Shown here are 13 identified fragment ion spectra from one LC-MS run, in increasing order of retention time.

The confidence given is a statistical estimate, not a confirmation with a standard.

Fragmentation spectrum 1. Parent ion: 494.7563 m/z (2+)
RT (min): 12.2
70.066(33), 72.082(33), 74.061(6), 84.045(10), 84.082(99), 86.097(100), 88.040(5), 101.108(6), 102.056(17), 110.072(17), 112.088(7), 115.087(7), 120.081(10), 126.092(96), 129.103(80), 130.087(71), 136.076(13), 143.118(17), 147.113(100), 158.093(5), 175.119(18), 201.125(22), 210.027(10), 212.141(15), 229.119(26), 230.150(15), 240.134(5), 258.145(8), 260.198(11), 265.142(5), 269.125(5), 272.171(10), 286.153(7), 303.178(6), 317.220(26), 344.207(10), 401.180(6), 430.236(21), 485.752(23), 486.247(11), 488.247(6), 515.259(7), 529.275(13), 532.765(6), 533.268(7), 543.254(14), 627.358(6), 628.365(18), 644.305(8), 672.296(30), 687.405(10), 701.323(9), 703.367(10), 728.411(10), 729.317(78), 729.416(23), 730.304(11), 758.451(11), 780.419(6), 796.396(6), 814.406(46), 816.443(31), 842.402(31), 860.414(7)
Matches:
#1 ERDAAEGLK, 99%
From protein: Alpha/beta hydrolase fold-3 domain-containing protein (FUG_LOCUS145494, A0A2H3G2C8); Residues: 320-328; Neutral mass: 987.498 Da
Peaks accounted for:
147.11	y1
86.10	imm L/I
84.08	imm K-NH3
129.10	y1-H2O
729.32	b7
130.09	y1-NH3
814.41	a8
842.40	b8
672.30	b6
317.22	y3
485.75	precursor-H2O^2
430.24	y8^2
102.06	a1
543.25	b5
260.20	y2
486.25	precursor-NH3^2
84.05	imm E-H2O
703.37	y7
701.32	a7
644.31	a6
112.09	imm R-NH3
515.26	a5
286.15	b2
101.11	imm K
401.18	b3
88.04	imm D
269.13	b2-NH3

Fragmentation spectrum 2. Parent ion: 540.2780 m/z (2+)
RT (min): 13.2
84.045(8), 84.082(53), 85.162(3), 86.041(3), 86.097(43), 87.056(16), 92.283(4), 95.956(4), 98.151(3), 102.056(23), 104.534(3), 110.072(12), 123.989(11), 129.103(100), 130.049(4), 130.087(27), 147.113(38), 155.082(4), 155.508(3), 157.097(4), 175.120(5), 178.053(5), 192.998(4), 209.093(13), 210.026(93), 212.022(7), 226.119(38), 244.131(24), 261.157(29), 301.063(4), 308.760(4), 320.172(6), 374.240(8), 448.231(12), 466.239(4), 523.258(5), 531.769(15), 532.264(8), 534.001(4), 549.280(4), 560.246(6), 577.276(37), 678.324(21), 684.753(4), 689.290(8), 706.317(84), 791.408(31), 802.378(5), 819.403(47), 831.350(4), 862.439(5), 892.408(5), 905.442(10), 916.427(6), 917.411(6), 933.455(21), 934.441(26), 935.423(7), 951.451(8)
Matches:
#1 RYQEELNK, 99%
Neutral mass: 1078.541 Da
Peaks accounted for:
129.10	y1-H2O
706.32	b5
84.08	imm K-NH3
819.40	b6
86.10	imm L/I
147.11	y1
577.28	b4
791.41	a6
261.16	y2
130.09	y1-NH3
244.13	y2-NH3
102.06	imm E
678.32	a5
933.46	b7
87.06	imm N
531.77	precursor-NH3^2
448.23	b3
905.44	y7-H2O
374.24	y3
84.05	imm E-H2O
689.29	b5-NH3
320.17	b2
560.25	b4-NH3
916.43	b7-NH3
802.38	b6-NH3
549.28	a4

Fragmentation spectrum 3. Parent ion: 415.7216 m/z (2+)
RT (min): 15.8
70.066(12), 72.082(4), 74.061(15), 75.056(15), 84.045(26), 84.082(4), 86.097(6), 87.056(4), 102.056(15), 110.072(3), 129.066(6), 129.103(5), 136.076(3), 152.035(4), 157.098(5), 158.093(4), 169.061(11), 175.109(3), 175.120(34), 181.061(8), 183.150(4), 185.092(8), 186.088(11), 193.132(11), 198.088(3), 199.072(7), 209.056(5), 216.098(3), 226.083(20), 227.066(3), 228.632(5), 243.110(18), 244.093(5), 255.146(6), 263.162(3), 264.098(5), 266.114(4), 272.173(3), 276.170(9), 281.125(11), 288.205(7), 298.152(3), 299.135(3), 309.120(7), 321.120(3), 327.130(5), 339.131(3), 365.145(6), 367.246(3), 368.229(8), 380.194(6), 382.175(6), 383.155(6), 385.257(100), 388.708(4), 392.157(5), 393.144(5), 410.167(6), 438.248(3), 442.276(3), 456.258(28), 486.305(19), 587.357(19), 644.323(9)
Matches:
#1 ENTTPLR, 99%
Neutral mass: 829.429 Da
Peaks accounted for:
385.26	y3
175.12	y1
84.05	imm E-H2O
226.08	b2-H2O
587.36	y5
486.31	y4
102.06	a1
74.06	imm T
70.07	imm P
368.23	y3-NH3
288.21	y2
86.10	imm L/I
327.13	b3-H2O
244.09	b2
158.09	y1-NH3
87.06	imm N
216.10	a2
227.07	b2-NH3
367.25	y3-H2O

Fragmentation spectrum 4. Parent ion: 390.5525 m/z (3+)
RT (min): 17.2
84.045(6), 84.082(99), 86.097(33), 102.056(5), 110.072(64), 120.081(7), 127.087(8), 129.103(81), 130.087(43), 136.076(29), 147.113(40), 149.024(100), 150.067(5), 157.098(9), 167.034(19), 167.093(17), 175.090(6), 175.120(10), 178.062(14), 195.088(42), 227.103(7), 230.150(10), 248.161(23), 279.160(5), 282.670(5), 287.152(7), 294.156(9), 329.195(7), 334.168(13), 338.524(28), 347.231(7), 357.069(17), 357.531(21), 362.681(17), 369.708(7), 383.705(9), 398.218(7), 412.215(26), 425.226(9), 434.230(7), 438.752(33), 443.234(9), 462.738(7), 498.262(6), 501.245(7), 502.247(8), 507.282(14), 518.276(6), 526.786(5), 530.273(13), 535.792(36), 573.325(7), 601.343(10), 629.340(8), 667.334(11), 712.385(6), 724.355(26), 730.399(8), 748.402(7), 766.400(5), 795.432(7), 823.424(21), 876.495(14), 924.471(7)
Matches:
#1 VGHFRPEVTK, 99%
From protein: Uncharacterized protein (FUG_LOCUS103960, A0A2H3FMT9); Residues: 348-357; Neutral mass: 1168.636 Da
Peaks accounted for:
84.08	imm K-NH3
129.10	a2
110.07	imm H
130.09	y1-NH3
147.11	y1
535.79	y9^2
438.75	y7^2
338.52	y8^3
412.22	b7^2
248.16	y2
823.42	b7
357.53	y9^3
876.50	y7
507.28	y8^2
530.27	internal-FRPE
230.15	y2-H2O
294.16	b3
157.10	b2
120.08	imm F
573.33	y5
347.23	y3
795.43	a7
84.05	imm E-H2O
498.26	internal-GHFR
102.06	imm E
526.79	y9-H2O^2

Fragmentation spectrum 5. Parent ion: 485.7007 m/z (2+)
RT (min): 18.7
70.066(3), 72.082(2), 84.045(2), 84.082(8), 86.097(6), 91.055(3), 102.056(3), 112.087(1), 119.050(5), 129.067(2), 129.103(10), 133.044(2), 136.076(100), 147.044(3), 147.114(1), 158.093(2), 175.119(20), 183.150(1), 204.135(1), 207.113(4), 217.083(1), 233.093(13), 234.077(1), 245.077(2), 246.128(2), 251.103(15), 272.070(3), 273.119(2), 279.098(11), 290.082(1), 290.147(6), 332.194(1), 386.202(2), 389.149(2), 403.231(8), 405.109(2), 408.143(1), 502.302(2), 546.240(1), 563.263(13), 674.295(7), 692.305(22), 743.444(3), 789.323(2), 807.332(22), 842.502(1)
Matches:
#1 YDEC[Carbamidomethyl]LDR, 99%
From protein: CobW/HypB/UreG nucleotide-binding domain-containing protein (FUG_LOCUS89411, A0A2H3HSX5); Residues: 168-174; Neutral mass: 969.387 Da
Peaks accounted for:
136.08	imm Y
692.31	y5
807.33	y6
175.12	y1
251.10	a2
563.26	y4
279.10	b2
403.23	y3
674.30	y5-H2O
86.10	imm L/I
290.15	y2
102.06	imm E
272.07	internal-EC[Carbamidomethyl]-H2O
245.08	internal-DE
273.12	y2-NH3
133.04	imm C(cam)
405.11	internal-DEC[Carbamidomethyl]
84.05	imm E-H2O
158.09	y1-NH3
789.32	y6-H2O
386.20	y3-NH3
389.15	internal-C[Carbamidomethyl]LD
546.24	y4-NH3
290.08	internal-EC[Carbamidomethyl]
112.09	imm R-NH3
217.08	internal-DE-CO
408.14	b3

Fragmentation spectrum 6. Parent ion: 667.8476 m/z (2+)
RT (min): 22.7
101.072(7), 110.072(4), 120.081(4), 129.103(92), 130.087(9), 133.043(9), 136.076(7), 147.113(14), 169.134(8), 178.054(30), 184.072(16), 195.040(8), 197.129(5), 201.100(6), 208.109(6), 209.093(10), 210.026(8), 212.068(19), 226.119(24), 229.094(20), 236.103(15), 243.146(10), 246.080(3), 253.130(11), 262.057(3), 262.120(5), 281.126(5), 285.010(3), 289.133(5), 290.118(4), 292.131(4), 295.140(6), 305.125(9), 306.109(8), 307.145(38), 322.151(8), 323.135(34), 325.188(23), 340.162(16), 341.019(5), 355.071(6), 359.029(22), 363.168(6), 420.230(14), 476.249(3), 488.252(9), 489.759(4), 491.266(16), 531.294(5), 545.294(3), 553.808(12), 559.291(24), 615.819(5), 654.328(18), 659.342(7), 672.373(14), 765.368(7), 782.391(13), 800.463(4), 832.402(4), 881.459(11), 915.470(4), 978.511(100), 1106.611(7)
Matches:
#1 NNKPVQYALC[Carbamidomethyl]K, 99%
From protein: Translation initiation factor 3 C-terminal domain-containing protein (FUG_LOCUS237187, A0A2H3GR28); Residues: 146-156; Neutral mass: 1333.681 Da
Peaks accounted for:
978.51	y8
129.10	y1-H2O
307.15	y2
559.29	internal-PVQYA
325.19	internal-PVQ
229.09	b2
212.07	b2-NH3
654.33	y5
491.27	y4
340.16	b3-NH3
672.37	internal-PVQYAL
420.23	y3
147.11	y1
782.39	y6
553.81	y9^2
881.46	y7
243.15	internal-NK
133.04	imm C(cam)
130.09	y1-NH3
488.25	internal-PVQY
169.13	internal-PV-CO
659.34	precursor-NH3^2
136.08	imm Y
1106.61	y9
101.07	imm Q
765.37	y6-NH3
201.10	a2
363.17	internal-QYA
289.13	y2-H2O
197.13	internal-PV
292.13	internal-QY
915.47	b8
489.76	y8^2
290.12	y2-NH3
545.29	y9-NH3^2
476.25	internal-QYAL

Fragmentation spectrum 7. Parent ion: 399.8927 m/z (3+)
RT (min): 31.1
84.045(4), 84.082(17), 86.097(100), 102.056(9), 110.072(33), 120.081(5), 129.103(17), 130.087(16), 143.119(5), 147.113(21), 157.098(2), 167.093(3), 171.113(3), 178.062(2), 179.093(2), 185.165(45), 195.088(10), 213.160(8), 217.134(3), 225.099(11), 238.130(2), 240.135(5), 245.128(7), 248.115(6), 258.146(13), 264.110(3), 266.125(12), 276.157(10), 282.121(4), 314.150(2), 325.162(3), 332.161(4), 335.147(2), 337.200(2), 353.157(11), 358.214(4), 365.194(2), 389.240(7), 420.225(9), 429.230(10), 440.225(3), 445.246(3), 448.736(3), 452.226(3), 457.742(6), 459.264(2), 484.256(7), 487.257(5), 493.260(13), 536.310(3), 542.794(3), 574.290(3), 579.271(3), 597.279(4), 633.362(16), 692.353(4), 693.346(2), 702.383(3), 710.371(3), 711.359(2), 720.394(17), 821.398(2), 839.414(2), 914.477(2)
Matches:
#1 LVAGHSPFLEK, 99%
Neutral mass: 1196.656 Da
Peaks accounted for:
86.10	imm L/I
185.17	a2
110.07	imm H
147.11	y1
720.39	y6
129.10	y1-H2O
84.08	imm K-NH3
633.36	y5
130.09	y1-NH3
493.26	y9^2
258.15	y2-H2O
266.13	internal-AGH
353.16	internal-AGHS
225.10	internal-HS
429.23	y7^2
276.16	y2
195.09	internal-GH
420.23	y7-H2O^2
102.06	imm E
213.16	b2
245.13	internal-PF
389.24	y3
484.26	y9-H2O^2
457.74	y8^2
487.26	internal-PFLE
120.08	imm F
143.12	internal-VA-CO
332.16	internal-SPF
282.12	internal-GHS
358.21	internal-PFL
84.05	imm E-H2O
167.09	internal-GH-CO
448.74	y8-H2O^2
217.13	internal-PF-CO
171.11	internal-VA
542.79	y10^2
536.31	y4
445.25	internal-SPFL
264.11	internal-GHS-H2O
702.38	y6-H2O
314.15	internal-SPF-H2O
914.48	y8
365.19	internal-VAGH

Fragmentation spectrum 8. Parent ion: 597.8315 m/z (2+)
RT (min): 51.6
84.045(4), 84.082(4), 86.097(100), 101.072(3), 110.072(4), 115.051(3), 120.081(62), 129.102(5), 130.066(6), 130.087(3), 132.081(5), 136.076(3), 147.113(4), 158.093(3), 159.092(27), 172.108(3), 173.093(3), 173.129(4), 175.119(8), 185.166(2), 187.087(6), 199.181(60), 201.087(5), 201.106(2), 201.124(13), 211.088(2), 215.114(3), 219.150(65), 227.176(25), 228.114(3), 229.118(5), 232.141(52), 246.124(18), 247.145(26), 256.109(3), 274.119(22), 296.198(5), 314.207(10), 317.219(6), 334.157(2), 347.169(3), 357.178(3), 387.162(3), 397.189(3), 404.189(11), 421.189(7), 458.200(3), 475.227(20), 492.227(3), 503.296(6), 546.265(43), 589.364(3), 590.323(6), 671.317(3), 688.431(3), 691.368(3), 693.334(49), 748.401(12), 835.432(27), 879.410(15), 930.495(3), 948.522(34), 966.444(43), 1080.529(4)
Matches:
#1 FVLSGTSWGLK, 99%
From protein: Transcription initiation factor TFIID subunit 9 (FUG_LOCUS258043, A0A2H3HSI6); Residues: 189-199; Neutral mass: 1193.648 Da
Peaks accounted for:
86.10	imm L/I
219.15	a2
120.08	imm F
948.52	y9
835.43	y8
159.09	imm W
247.15	b2
274.12	internal-SW
246.12	internal-SW-CO
201.12	internal-LS
748.40	y7
317.22	y3
590.32	y5
503.30	y4
129.10	y1-H2O
173.13	internal-LS-CO
147.11	y1
84.08	imm K-NH3
930.50	y9-H2O
256.11	internal-SW-H2O
691.37	y6
130.09	y1-NH3
Probably co-isolated: LLSWFAAGDGR/2 at m/z 596.81, with y1 175.12, b2 227.18, y2 232.14, b3 314.21, y3 347.17, y4 404.19, y5 475.23, y6 546.27, y7 693.33, y8 879.41, y9 966.44

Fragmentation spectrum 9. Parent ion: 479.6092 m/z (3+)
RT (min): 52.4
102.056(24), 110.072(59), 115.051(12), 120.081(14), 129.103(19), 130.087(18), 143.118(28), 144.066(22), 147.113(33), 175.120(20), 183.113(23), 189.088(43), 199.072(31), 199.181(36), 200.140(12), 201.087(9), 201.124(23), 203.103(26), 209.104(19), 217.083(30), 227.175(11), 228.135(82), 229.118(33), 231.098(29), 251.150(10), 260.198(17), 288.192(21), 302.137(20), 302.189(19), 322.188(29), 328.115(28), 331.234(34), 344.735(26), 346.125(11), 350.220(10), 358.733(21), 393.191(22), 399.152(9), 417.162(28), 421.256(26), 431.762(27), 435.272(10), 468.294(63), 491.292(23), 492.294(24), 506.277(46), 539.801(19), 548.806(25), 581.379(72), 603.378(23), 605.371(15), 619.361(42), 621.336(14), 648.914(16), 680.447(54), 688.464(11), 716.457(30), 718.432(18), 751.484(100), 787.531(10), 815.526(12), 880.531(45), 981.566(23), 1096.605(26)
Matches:
#1 GGLLDTEAVIHALK, 99%
From protein: Uncharacterized protein (FUG_LOCUS511588, A0A2H3G3K4); Residues: 238-251; Neutral mass: 1435.806 Da
Peaks accounted for:
751.48	y7
228.14	b3
581.38	y5
468.29	y4
110.07	imm H
680.45	y6
880.53	y8
189.09	internal-DT-CO
199.18	internal-LL-CO
331.23	y3
147.11	y1
229.12	internal-LD
199.07	internal-DT-H2O
217.08	internal-DT
322.19	internal-IHA
231.10	internal-TE
328.12	internal-DTE-H2O
417.16	internal-DTEA
431.76	y8-H2O^2
203.10	internal-TE-CO
421.26	internal-AVIH
1096.61	y10
548.81	y10^2
102.06	imm E
201.12	internal-LD-CO
491.29	y9^2
302.14	internal-TEA
129.10	y1-H2O
539.80	y10-H2O^2
209.10	internal-HA
130.09	y1-NH3
260.20	y2
200.14	a3
115.05	b2
346.13	internal-DTE
227.18	internal-LL
435.27	internal-IHAL
251.15	internal-IH
350.22	internal-VIH
201.09	internal-EA
Probably co-isolated: HVRPLIVLLMSR/3 at m/z 478.63, with y1 175.12, y3 393.19, y4 506.28, b5 603.38, y5 619.36, b6 716.46, y6 718.43, b7 815.53

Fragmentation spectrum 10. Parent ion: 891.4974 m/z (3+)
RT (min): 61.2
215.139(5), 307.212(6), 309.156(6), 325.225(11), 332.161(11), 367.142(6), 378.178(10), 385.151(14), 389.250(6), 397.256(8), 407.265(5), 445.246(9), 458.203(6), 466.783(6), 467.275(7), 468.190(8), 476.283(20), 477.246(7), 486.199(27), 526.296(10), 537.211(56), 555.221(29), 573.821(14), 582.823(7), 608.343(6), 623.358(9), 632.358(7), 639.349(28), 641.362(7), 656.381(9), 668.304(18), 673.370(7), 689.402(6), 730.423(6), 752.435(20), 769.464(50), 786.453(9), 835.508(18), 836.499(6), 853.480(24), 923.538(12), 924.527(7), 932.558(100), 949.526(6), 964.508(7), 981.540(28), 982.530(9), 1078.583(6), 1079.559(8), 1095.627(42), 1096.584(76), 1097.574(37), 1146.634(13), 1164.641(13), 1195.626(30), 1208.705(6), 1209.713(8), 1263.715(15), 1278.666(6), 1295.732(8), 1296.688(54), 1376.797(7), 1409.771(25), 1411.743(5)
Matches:
#1 KPVPAYLPGPGSVLTVDQTLYSTIR, 99%
From protein: DUF1989 domain-containing protein (FUG_LOCUS542057, A0A4E9EKW3); Residues: 55-79; Neutral mass: 2671.470 Da
Peaks accounted for:
1296.69	y11
769.46	b7
1195.63	y10
639.35	y5
981.54	y8
1409.77	y12
853.48	y7
752.44	y6
476.28	y4
1263.72	b13
573.82	b12-H2O^2
1164.64	b12
1146.63	b12-H2O
923.54	b9
332.16	internal-PAY
325.23	b3
623.36	b13-H2O^2
656.38	b6
445.25	internal-PAYL
582.82	b12^2
632.36	b13^2
964.51	y8-NH3
1376.80	b14
1278.67	y11-H2O
309.16	internal-PGPG
307.21	b3-H2O
730.42	b15-H2O^2
389.25	y3
215.14	internal-LT

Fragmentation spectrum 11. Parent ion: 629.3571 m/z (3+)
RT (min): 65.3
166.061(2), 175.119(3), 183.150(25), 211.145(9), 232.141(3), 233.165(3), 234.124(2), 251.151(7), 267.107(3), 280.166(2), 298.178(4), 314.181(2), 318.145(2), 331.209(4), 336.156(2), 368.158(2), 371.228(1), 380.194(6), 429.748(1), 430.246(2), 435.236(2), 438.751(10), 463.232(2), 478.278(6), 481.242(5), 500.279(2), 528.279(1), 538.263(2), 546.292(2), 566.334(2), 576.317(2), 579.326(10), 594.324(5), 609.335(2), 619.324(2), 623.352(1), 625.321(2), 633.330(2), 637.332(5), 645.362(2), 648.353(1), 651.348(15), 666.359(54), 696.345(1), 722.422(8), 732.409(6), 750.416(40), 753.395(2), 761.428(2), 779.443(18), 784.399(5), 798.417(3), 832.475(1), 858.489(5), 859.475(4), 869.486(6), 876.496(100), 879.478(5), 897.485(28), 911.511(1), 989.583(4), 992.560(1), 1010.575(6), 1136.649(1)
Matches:
#1 IHETLGVFLPISTFVGR, 99%
From protein: Uncharacterized protein (FUG_LOCUS122139, A0A679NEQ0); Residues: 283-299; Neutral mass: 1885.049 Da
Peaks accounted for:
876.50	y8
666.36	y6
750.42	b7
897.49	b8
183.15	internal-LP-CO
779.44	y7
651.35	b6
438.75	y8^2
579.33	y5
211.15	internal-LP
722.42	a7
251.15	b2
732.41	b7-H2O
869.49	a8
1010.58	b9
380.19	b3
478.28	y4
879.48	b8-H2O
481.24	b4
858.49	y8-H2O
594.32	b5
859.48	y8-NH3
989.58	y9
331.21	y3
298.18	internal-PIS
175.12	y1
267.11	internal-HE
232.14	y2
318.15	internal-STF-H2O
576.32	b5-H2O
463.23	b4-H2O
368.16	internal-HET
280.17	internal-PIS-H2O
546.29	internal-PISTF
761.43	y7-H2O
314.18	y3-NH3
336.16	internal-STF
566.33	a5
645.36	b12-H2O^2
623.35	precursor-H2O^3
648.35	y6-H2O
992.56	b9-H2O
429.75	y8-H2O^2
371.23	internal-TLGV
1136.65	y10

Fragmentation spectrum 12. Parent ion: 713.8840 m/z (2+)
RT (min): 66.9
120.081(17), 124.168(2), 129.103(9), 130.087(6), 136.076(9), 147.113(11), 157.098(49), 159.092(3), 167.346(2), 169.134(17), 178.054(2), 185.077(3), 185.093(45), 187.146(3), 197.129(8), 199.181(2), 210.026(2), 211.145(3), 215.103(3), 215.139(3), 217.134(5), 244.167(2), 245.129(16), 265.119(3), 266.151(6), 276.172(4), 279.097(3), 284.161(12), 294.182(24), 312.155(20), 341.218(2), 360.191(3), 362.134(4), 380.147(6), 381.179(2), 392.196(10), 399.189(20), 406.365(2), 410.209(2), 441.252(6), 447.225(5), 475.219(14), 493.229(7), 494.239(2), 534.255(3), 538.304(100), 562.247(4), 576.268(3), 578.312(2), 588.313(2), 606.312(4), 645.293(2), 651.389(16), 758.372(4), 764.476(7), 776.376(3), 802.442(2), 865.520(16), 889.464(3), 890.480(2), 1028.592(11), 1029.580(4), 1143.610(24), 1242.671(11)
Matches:
#1 SPVDYTLLPFFK, 99%
Neutral mass: 1425.753 Da
Peaks accounted for:
538.30	y4
157.10	a2
185.09	b2
294.18	y2
1143.61	y9
312.16	internal-PVD
399.19	b4
169.13	internal-PV-CO
120.08	imm F
865.52	y7
651.39	y5
245.13	internal-PF
475.22	internal-PVDY
284.16	b3
147.11	y1
1028.59	y8
1242.67	y10
392.20	internal-PFF
129.10	y1-H2O
136.08	imm Y
197.13	internal-PV
764.48	y6
493.23	internal-DYTL
266.15	b3-H2O
130.09	y1-NH3
380.15	internal-DYT
441.25	y3
217.13	internal-PF-CO
562.25	b5
276.17	y2-H2O
758.37	b7-H2O
362.13	internal-DYT-H2O
889.46	b8
279.10	internal-DY
215.14	internal-TL
576.27	internal-PVDYT
215.10	internal-VD
534.26	a5
187.15	internal-TL-CO
211.15	internal-LP
265.12	internal-YT
645.29	b6-H2O
381.18	b4-H2O

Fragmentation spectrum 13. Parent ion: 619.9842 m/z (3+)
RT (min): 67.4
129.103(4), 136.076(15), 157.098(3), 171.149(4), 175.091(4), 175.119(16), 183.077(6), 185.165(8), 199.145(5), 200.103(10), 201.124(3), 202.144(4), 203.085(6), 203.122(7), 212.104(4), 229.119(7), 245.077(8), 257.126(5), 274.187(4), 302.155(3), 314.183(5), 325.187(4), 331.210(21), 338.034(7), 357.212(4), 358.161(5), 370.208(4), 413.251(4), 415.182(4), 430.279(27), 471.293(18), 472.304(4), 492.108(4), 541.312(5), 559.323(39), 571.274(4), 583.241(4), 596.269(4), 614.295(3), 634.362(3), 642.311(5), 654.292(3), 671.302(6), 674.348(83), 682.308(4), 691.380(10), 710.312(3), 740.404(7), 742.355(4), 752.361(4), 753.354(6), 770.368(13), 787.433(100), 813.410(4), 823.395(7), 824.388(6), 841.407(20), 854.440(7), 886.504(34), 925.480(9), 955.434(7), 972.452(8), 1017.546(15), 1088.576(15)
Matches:
#1 AQGLEDGVAMVLDEVGVR, 99%
From protein: MACPF domain-containing protein (FUG_LOCUS114695, A0A4E9E5R4); Residues: 284-301; Neutral mass: 1856.931 Da
Peaks accounted for:
787.43	y7
674.35	y6
559.32	y5
886.50	y8
430.28	y4
331.21	y3
841.41	b9
175.12	y1
1017.55	y9
1088.58	y10
770.37	b8
200.10	b2
972.45	b10
245.08	internal-ED
823.40	b9-H2O
229.12	internal-LD
955.43	b10-NH3
671.30	b7
753.35	b8-NH3
203.09	internal-AM
183.08	b2-NH3
824.39	b9-NH3
358.16	internal-LED
257.13	b3
541.31	y5-H2O
314.18	y3-NH3
752.36	b8-H2O
813.41	a9
413.25	y4-NH3
274.19	y2
415.18	internal-GLED
370.21	b4
129.10	internal-GV-CO
596.27	b6-H2O
175.09	internal-AM-CO
302.16	internal-VAM
201.12	internal-LD-CO
157.10	internal-GV

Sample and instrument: The sample derives from Fusarium graminearum. The study characterises heat shock-induced stress granule-like structures in the wheat pathogen Fusarium graminearum, using purification followed by RNA-seq and proteomics. Proteins in the stress granule-enriched fraction were compared with whole-cell lysate under heat shock to find putative stress granule components, such as the mRNA export factor FgYra1. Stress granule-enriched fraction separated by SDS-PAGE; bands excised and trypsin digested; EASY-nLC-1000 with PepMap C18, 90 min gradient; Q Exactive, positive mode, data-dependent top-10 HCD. Sample conditions: extract: stress granule-enriched fraction. The protein sample was treated with trypsin for digestion. Acquisition was done on Q Exactive.